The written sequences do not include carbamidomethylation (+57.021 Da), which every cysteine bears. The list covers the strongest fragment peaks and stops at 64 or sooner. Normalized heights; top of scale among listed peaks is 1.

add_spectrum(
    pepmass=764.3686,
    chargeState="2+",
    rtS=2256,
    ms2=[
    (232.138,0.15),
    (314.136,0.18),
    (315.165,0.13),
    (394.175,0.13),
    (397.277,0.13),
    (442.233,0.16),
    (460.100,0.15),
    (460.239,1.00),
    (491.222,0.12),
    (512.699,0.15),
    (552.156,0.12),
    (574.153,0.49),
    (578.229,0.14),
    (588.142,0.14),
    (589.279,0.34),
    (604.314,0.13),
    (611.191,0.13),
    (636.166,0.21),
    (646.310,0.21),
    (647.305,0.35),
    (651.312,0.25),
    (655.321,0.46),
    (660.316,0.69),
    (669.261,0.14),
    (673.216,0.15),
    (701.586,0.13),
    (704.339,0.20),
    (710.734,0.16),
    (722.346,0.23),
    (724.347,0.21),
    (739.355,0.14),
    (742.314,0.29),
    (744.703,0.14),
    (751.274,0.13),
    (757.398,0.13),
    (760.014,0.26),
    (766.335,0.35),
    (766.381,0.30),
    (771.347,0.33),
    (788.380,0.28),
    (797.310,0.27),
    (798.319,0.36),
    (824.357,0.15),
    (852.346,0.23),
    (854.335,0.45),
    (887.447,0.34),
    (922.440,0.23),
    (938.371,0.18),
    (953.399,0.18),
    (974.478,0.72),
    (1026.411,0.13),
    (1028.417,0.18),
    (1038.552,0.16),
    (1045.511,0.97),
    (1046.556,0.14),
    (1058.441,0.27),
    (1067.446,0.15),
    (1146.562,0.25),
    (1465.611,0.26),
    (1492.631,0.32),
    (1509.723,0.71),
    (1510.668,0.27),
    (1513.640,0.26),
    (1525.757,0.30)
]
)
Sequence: AFYTASVQAEPESK (near certain, 99%)
Modifications: none | Elemental formula: C68H102N16O24 | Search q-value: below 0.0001
Labelled peaks:
314.136 internal PES
315.165 internal SVQ
442.233 y4-18
460.239 y4
589.279 y5
646.310 y12-18^2
655.321 y12^2
660.316 y6
722.346 b7-18
771.347 y7-17
788.380 y7
887.447 y8
922.440 b9-17
974.478 y9
1045.511 y10
1146.562 y11

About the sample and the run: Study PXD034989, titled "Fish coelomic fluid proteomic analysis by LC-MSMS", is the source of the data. Enzymatic digestion was performed using trypsin. The measurements were made on timsTOF Pro.